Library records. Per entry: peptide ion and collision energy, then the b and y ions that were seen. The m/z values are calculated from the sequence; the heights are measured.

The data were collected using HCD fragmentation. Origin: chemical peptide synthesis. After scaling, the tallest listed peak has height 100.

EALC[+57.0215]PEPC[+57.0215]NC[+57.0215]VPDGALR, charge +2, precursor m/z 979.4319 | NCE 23
175.12(6) <y1+> | 201.09(3) <b2+>
288.20(3) <y2+> | 314.17(11) <b3+>
416.26(10) <y4+> | 474.20(34) <b4+>
628.34(68) <y6+> | 629.79(21) <y11++>
700.30(20) <b6+> | 727.41(7) <y7+>
742.83(95) <y13++> | 822.85(88) <y14++>
879.39(21) <y15++> | 887.44(5) <y8+>
914.91(2) <y16++> | 1001.48(3) <y9+>
1071.42(3) <b9+> | 1231.45(3) <b10+>
1258.57(79) <y11+> | 1330.52(25) <b11+>
1484.66(100) <y13+> | 1644.69(7) <y14+>

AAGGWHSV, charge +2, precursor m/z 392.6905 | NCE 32
118.09(15) <y1+> | 143.08(82) <b2+>
200.10(6) <b3+> | 205.12(12) <y2+>
293.14(6) <y5++> | 342.18(100) <y3+>
528.26(9) <y4+> | 585.28(18) <y5+>
642.30(94) <y6+> | 713.34(28) <y7+>

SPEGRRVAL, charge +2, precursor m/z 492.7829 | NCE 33
132.10(17) <y1+> | 185.09(29) <b2+>
203.14(16) <y2+> | 314.13(10) <b3+>
336.22(100) <y6++> | 342.18(41) <b6++>
391.72(9) <b7++> | 427.24(29) <b8++>
449.27(28) <y8++> | 458.31(10) <y4+>
527.26(5) <b5+> | 800.47(6) <y7+>

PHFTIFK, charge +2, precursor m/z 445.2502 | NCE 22
147.11(16) <y1+> | 235.12(56) <b2+>
294.18(14) <y2+> | 382.19(4) <b3+>
396.72(100) <y6++> | 407.27(3) <y3+>
483.24(5) <b4+> | 508.31(10) <y4+>
596.32(12) <b5+> | 655.38(79) <y5+>
743.39(13) <b6+> | 792.44(28) <y6+>

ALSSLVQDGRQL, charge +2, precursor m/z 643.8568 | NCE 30
185.13(37) <b2+> | 260.16(5) <y2+>
272.16(11) <b3+> | 359.19(13) <b4+>
472.28(11) <b5+> | 473.28(33) <y4+>
571.34(5) <b6+> | 588.31(38) <y5+>
608.34(4) <y11++> | 716.37(92) <y6+>
815.44(100) <y7+> | 928.52(24) <y8+>
1015.55(27) <y9+> | 1027.55(9) <b10+>
1102.59(47) <y10+>

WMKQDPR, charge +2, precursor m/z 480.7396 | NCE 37
175.12(15) <y1+> | 272.17(100) <y2+>
318.13(2) <b2+> | 515.26(2) <y4+>
574.28(1) <b4+> | 643.35(5) <y5+>
689.31(3) <b5+> | 774.39(3) <y6+>

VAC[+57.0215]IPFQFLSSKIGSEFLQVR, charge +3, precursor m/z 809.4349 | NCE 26
171.11(4) <b2+> | 175.12(1) <y1+>
331.14(27) <b3+> | 444.23(5) <b4+>
675.87(2) <y12++> | 732.41(1) <y13++>
805.95(3) <y14++> | 869.98(2) <y15++>
878.47(1) <y7+> | 935.49(8) <y8+>
943.51(3) <y16++> | 992.04(100) <y17++>
1048.58(16) <y9+> | 1128.60(10) <y19++>
1164.11(3) <y20++> | 1176.67(1) <y10+>
1350.74(2) <y12+>

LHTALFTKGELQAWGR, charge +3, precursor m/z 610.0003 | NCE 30
175.12(5) <y1+> | 232.14(3) <y2+>
251.15(100) <b2+> | 352.20(12) <b3+>
418.22(11) <y3+> | 423.24(4) <b4+>
489.26(23) <y4+> | 522.78(13) <y9++>
536.32(9) <b5+> | 549.80(3) <b10++>
573.31(17) <y10++> | 617.32(21) <y5+>
646.84(17) <y11++> | 703.38(17) <y12++>
730.40(19) <y6+> | 738.90(26) <y13++>
789.43(93) <y14++> | 857.95(4) <y15++>
859.44(11) <y7+> | 916.46(64) <y8+>
1044.56(11) <y9+> | 1145.61(13) <y10+>
1292.67(5) <y11+>

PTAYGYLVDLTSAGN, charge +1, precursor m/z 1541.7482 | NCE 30
199.11(10) <b2+> | 270.14(32) <b3+>
348.15(11) <y4+> | 433.21(27) <b4+>
449.20(8) <y5+> | 490.23(23) <b5+>
562.28(8) <y6+> | 653.29(100) <b6+>
766.38(100) <b7+> | 865.45(52) <b8+>
980.47(96) <b9+> | 1093.56(18) <b10+>
1194.60(14) <b11+> | 1281.64(6) <b12+>

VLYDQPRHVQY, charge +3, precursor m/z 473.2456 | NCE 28
182.08(9) <y1+> | 213.16(14) <b2+>
310.14(8) <y2+> | 409.21(3) <y3+>
464.24(8) <y7++> | 505.26(5) <b8++>
521.76(16) <y8++> | 603.29(100) <y9++>
618.83(1) <b10++> | 659.83(54) <y10++>
799.42(18) <y6+> | 927.48(4) <y7+>
1009.52(7) <b8+> | 1042.51(7) <y8+>